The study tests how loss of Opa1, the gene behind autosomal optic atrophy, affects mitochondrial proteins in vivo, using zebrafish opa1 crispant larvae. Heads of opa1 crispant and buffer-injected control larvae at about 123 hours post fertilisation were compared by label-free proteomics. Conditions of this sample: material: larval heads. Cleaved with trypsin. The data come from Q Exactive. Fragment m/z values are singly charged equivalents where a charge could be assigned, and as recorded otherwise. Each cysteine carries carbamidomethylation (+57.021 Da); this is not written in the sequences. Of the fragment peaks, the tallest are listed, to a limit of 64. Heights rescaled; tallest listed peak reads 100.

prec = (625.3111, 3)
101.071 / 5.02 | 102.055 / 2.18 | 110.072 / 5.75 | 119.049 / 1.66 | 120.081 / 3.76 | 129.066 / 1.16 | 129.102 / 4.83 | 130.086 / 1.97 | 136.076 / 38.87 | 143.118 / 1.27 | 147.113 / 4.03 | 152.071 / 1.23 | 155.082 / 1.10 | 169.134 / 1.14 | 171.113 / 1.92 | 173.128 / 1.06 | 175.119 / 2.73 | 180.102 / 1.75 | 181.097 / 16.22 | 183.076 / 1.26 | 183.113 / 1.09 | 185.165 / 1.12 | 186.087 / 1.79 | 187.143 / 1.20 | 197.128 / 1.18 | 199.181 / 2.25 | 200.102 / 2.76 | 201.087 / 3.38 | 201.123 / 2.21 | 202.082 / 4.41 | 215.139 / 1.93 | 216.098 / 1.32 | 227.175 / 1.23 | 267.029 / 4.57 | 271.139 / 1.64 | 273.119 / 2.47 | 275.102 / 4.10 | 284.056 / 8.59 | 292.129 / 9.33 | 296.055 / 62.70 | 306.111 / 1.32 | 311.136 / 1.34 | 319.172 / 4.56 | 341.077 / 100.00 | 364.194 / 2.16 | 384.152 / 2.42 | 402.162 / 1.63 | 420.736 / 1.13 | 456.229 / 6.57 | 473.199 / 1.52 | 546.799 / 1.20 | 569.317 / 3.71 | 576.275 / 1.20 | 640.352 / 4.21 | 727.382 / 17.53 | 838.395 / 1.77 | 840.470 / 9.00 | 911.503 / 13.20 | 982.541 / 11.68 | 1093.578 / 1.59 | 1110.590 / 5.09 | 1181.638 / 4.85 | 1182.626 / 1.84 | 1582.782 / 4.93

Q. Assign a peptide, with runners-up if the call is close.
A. YQSNAEAQAAISALHGSR
Reliability: 99%

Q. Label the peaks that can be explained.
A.
y1 +R: 175.119
y3 +GS: 319.172
y4 +H: 456.229
y5 +L: 569.317
y6 +A: 640.352
y7 +S: 727.382
y7(2+): 364.194
y8 +I: 840.470
y8(2+): 420.736
y9 +A: 911.503
y10 +A: 982.541
y11 +Q: 1110.590
y12 +A: 1181.638
y16: 1582.782
b2 +YQ: 292.129
y11-NH3: 1093.578
y11-H2O(2+): 546.799
b2-NH3: 275.102
internal AQA: 271.139
internal SNA: 273.119
internal SNAE: 402.162
imm Q: 101.071
imm E: 102.055
imm H: 110.072
imm Y: 136.076

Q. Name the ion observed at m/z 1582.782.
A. m/z 1582.782 corresponds to y16, i.e. the last 16 residues (SNAEAQAAISALHGSR), charge 1+.